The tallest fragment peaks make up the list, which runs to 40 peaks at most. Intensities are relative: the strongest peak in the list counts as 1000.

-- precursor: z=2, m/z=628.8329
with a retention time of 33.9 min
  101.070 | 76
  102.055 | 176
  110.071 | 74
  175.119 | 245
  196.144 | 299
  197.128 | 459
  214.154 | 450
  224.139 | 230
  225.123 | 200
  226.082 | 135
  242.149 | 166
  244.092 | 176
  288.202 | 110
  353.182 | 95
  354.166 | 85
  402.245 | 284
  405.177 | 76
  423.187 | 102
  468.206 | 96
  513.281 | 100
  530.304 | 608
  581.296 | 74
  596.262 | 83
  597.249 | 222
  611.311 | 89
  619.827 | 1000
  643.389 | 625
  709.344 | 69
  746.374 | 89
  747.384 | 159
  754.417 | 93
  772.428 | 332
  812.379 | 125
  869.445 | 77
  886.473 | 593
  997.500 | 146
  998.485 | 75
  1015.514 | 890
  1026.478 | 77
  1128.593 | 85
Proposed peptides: {"QLENEIQNIR": "99%"}
Modified residues: none | Chemical formula: C52H89N17O19 | Error: -0.6 ppm | Explained intensity: 82% | Protein's organism: Sordaria macrospora | Order not fixed by the main ion series: none
Labelled peaks:
| m/z | ion |
|---|---|
| 175.119 | y(1) |
| 288.202 | y(2) |
| 402.245 | y(3) |
| 530.304 | y(4) |
| 643.389 | y(5) |
| 772.428 | y(6) |
| 886.473 | y(7) |
| 1015.514 | y(8) |
| 1128.593 | y(9) |
| 242.149 | b(2) |
| 513.281 | y(4)-NH3 |
| 754.417 | y(6)-H2O |
| 869.445 | y(7)-NH3 |
| 997.500 | y(8)-H2O |
| 998.485 | y(8)-NH3 |
| 224.139 | b(2)-H2O |
| 225.123 | b(2)-NH3 |
| 353.182 | b(3)-H2O |
| 354.166 | b(3)-NH3 |
| 468.206 | b(4)-NH3 |
| 596.262 | b(5)-H2O |
| 597.249 | b(5)-NH3 |
| 709.344 | b(6)-H2O |
| 101.070 | a(1) |
| 214.154 | a(2) |
| 619.827 | parent-H2O(2+) |
| 226.082 | int EN-H2O |
| 244.092 | int EN |
| 102.055 | immonium E |

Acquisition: Origin (species): Sordaria macrospora. Sample conditions: strain: R19027 (wild type); genotype: wild type; genome: PRJNA391581; material: mycelium; time: 7 days; medium: BMM liquid medium; method: trypsin digestion, pH 8. Digested with trypsin.